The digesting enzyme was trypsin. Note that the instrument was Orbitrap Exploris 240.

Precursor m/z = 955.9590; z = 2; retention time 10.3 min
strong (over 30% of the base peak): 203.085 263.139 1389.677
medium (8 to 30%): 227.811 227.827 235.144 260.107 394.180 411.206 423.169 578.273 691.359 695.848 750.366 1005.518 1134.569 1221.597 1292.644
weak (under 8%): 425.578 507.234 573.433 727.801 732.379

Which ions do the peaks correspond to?
ion	m/z
a2	235.144
int. MQ	260.107
b2	263.139
b3	394.180
int. YMQ	423.169
y5	507.234
y6	578.273
y7	691.359
y16-H2O²⁺	750.366
y11	1005.518
y12	1134.569
y13	1221.597
y14	1292.644
y15	1389.677

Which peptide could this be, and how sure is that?
1) VYMQPASEGTGVIAGGSMR | very likely
2) VYMQPASEGTGVIAGGAM(ox)R | long shot

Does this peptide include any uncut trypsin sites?
None.